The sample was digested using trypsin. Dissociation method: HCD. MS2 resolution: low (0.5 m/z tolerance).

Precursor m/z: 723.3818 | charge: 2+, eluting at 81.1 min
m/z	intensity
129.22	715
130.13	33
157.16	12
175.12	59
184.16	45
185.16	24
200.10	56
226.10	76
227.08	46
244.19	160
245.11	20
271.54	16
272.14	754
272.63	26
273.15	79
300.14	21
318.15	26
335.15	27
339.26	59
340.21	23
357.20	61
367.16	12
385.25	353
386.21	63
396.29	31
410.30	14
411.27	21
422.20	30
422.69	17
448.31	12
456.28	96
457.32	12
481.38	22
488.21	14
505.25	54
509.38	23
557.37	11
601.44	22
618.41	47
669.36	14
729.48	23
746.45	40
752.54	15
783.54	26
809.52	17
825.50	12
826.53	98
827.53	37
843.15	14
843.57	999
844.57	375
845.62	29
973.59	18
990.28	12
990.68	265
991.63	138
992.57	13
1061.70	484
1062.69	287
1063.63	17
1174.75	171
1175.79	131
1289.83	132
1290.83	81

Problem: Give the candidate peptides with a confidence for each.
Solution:
#1 (cam)-VDIAFPQLGLC(cam)R 90%

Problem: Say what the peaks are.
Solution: 129.22 = a1+, 175.12 = y1+, 244.19 = a2+, 272.14 = b2+, 318.15 = y2-NH3+, 335.15 = y2+, 357.20 = a3+, 385.25 = b3+, 386.21 = b3+ isotope, 422.20 = y7++, 448.31 = y3+, 456.28 = b4+, 457.32 = b4+ isotope, 505.25 = y4+, 601.44 = y5-NH3+, 618.41 = y5+, 729.48 = y6-NH3+, 746.45 = y6+, 826.53 = y7-NH3+, 827.53 = y7-NH3+ isotope, 843.57 = y7+, 844.57 = y7+ isotope, 990.68 = y8+, 991.63 = y8+ isotope, 1061.70 = y9+, 1062.69 = y9+ isotope, 1174.75 = y10+, 1175.79 = y10+ isotope, 1289.83 = y11+, 1290.83 = y11+ isotope

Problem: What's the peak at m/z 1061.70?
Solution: The ion y9+ accounts for m/z 1061.70: the last 9 residues (AFPQLGLCR), charge 1+.

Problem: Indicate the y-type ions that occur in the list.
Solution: y1, y2, y3, y4, y5, y6, y7, y8, y9, y10 and y11.

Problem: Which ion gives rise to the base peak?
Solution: What appears at m/z 843.57 is y7+, namely the last 7 residues (PQLGLCR), charge 1+.

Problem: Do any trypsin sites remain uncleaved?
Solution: None were missed.